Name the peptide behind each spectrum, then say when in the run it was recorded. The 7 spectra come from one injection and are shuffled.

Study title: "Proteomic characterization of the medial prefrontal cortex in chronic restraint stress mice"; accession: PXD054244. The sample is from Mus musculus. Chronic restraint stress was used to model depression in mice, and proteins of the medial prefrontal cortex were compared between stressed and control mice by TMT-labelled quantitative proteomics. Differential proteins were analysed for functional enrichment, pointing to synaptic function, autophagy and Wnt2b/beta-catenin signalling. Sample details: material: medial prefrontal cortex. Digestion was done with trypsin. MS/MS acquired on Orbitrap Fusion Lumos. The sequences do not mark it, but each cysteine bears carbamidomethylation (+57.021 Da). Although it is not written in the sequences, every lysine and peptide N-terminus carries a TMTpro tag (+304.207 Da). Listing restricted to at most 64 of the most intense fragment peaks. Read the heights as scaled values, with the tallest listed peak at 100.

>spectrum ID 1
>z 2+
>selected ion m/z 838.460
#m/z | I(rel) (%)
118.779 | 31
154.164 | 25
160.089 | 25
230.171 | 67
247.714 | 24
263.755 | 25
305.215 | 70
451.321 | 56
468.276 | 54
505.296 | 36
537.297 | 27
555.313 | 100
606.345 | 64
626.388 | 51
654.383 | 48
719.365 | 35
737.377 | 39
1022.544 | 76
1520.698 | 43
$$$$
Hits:
- YSVPEETDK | 99%
Peak annotations:
b2 555.313
y6 1022.544
whole tag 305.215
y1 451.321
b1 468.276
a3 626.388
b3 654.383
b2-H2O 537.297
Recorded at 30.0 min

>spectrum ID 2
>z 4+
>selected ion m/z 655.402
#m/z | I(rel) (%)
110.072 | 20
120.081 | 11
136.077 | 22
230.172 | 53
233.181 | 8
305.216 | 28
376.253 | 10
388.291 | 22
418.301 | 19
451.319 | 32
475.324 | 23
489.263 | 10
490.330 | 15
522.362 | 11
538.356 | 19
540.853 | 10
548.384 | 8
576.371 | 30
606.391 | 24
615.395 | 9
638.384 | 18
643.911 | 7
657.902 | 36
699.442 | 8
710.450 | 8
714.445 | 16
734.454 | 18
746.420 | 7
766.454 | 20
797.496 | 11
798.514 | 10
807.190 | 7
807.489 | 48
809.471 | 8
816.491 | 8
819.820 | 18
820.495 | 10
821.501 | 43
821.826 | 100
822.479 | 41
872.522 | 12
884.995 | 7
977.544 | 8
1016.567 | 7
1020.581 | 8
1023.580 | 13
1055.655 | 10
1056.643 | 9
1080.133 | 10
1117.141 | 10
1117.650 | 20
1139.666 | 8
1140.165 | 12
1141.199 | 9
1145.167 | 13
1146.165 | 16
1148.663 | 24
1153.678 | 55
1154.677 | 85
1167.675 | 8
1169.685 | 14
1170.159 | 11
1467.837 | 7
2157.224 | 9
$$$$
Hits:
- LKETAYIVERPSTAK | 99%
Peak annotations:
y5 807.489
b6 2+ 657.902
y1 451.319
b5 2+ 576.371
whole tag 305.216
y3-NH3 606.391
Y immonium 136.077
b1 418.301
b7 2+ 714.445
b3 2+ 490.330
y2 522.362
b4 2+ 540.853
y4 710.450
y13 2+ 884.995
y10 1467.837
Recorded at 33.0 min

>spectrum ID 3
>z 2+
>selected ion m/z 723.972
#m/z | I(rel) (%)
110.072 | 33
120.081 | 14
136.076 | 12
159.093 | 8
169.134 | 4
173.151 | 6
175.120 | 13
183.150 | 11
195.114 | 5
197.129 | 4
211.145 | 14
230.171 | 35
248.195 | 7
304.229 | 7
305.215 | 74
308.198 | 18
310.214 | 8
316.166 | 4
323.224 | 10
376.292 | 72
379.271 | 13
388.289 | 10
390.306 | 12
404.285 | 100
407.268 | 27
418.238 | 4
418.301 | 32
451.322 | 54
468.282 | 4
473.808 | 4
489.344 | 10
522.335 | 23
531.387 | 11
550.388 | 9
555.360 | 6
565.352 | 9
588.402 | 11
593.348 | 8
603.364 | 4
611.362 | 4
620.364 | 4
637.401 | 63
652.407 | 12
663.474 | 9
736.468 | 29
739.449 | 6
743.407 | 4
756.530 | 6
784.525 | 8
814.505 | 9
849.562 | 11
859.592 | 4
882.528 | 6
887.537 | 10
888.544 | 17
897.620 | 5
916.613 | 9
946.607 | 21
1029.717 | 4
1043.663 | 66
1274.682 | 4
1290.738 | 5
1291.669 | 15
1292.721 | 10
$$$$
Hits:
- VPPLVWK | 99%
Peak annotations:
b1 404.285
whole tag 305.215
a1 376.292
y6 1043.663
y2 637.401
y1 451.322
y3 736.468
internal-PPLV 407.268
y6 2+ 522.335
y5 946.607
internal-PPL 308.198
internal-PL 211.145
y4 849.562
internal-PL-CO 183.150
internal-PLV 310.214
W immonium 159.093
internal-PPLVW 593.348
internal-PP 195.114
y5 2+ 473.808
Recorded at 47.9 min

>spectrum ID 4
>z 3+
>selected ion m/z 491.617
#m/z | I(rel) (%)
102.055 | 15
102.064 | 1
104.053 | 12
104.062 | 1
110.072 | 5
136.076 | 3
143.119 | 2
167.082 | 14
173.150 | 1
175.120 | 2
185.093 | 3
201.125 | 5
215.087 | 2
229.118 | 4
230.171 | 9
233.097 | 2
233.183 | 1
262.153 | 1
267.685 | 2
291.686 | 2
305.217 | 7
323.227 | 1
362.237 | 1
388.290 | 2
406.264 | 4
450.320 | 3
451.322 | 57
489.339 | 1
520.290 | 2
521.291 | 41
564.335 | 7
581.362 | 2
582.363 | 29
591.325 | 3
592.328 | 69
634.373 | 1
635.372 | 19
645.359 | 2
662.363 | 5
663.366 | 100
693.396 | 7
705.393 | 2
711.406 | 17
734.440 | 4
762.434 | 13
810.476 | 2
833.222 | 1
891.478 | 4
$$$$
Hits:
- TDAAVEMK | 99%
Peak annotations:
b4 663.366
b3 592.328
y1 451.322
b2 521.291
y2 582.363
a4 635.372
y3 711.406
E immonium 102.055
b5 762.434
M immonium 104.053
whole tag 305.217
a3 564.335
y3-H2O 693.396
internal-VE-CO 201.125
b1 406.264
b6 891.478
internal-VE 229.118
a5 734.440
y4 810.476
y2 2+ 291.686
b4-H2O 645.359
Recorded at 29.0 min

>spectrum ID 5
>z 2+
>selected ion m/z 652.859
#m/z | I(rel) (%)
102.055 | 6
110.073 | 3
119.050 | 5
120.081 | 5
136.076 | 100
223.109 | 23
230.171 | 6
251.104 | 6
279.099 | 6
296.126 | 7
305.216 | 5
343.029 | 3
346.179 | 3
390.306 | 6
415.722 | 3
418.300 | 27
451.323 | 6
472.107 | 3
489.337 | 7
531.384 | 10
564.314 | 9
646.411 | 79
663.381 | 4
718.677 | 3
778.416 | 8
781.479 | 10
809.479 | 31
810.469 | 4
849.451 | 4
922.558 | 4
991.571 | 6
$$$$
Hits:
- LIDYLSYN | 99%
Peak annotations:
Y immonium 136.076
b3 646.411
b4 809.479
b1 418.300
internal-SY-CO 223.109
a4 781.479
b2 531.384
y2 296.126
b6-H2O 991.571
internal-SY 251.104
y2-NH3 279.099
a1 390.306
whole tag 305.216
b5 922.558
Recorded at 57.8 min

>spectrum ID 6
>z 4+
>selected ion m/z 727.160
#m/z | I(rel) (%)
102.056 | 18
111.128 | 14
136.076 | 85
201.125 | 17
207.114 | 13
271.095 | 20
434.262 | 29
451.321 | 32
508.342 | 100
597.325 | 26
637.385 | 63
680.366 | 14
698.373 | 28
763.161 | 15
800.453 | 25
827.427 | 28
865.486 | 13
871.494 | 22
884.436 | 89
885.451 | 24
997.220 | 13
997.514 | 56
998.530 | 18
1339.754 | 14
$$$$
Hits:
- EYTEGLLDNVTVLIGIAYEGK | 99%
Peak annotations:
y2 508.342
b5 884.436
Y immonium 136.076
y3 637.385
b6 997.514
y1 451.321
b1 434.262
b3 698.373
b4 827.427
b2 597.325
y4 800.453
y5 871.494
E immonium 102.056
internal-VT 201.125
b3-H2O 680.366
Recorded at 61.2 min

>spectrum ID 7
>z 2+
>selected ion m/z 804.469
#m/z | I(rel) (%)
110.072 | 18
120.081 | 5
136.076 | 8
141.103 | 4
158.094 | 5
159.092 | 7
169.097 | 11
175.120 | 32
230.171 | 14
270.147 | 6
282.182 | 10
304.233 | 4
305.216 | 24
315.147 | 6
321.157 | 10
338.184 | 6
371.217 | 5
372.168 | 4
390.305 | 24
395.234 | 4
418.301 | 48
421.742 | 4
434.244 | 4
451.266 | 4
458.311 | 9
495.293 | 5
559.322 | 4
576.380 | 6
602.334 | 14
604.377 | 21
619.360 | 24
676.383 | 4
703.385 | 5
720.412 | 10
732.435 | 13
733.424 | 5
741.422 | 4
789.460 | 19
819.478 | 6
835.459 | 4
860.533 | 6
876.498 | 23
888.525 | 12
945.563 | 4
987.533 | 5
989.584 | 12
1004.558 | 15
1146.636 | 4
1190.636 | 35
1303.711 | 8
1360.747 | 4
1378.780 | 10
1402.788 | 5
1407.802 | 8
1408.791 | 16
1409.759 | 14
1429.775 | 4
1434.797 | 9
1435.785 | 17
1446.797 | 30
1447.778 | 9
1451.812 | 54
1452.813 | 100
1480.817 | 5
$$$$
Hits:
- LWQGVTPAIYR | 99%
Peak annotations:
b1 418.301
y10 1190.636
y1 175.120
a1 390.305
whole tag 305.216
y5 619.360
y8 876.498
b2 604.377
b4 789.460
y9 1004.558
y5-NH3 602.334
b3 732.435
b6 989.584
b5 888.525
internal-PA 169.097
y2-NH3 321.157
y6 720.412
internal-PAI 282.182
Y immonium 136.076
W immonium 159.092
internal-WQ 315.147
y2 338.184
a5 860.533
a2 576.380
internal-TPA 270.147
y7 819.478
y9-NH3 987.533
y6-NH3 703.385
y1-NH3 158.094
y3-NH3 434.244
y3 451.266
internal-PA-CO 141.103
internal-WQG 372.168
Recorded at 47.2 min